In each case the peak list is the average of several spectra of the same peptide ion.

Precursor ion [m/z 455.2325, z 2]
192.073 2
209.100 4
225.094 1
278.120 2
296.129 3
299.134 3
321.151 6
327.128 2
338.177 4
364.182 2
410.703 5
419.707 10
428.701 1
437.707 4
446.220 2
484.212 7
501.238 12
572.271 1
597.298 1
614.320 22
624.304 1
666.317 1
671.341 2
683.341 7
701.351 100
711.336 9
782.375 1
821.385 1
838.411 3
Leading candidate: AHSIYYR
Estimated confidence: confident, 99%
Chemical formula: C42H60N12O11 | Theoretical neutral mass: 908.4505 Da | Intensity explained: 90%
Annotation: 338.177: y(2), 501.238: y(3), 614.320: y(4), 701.351: y(5), 838.411: y(6), 419.707: y(6)²⁺, 209.100: b(2), 296.129: b(3), 572.271: b(5), 321.151: y(2)-NH3, 484.212: y(3)-NH3, 597.298: y(4)-NH3, 683.341: y(5)-H2O, 821.385: y(6)-NH3, 410.703: y(6)-H2O²⁺, 278.120: b(3)-H2O, 446.220: precursor-H2O²⁺, 225.094: internal HS, 299.134: internal YY-CO, 327.128: internal YY, 364.182: internal SIY

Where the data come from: Sample organism: Zea mays. Peptides were fragmented with CID.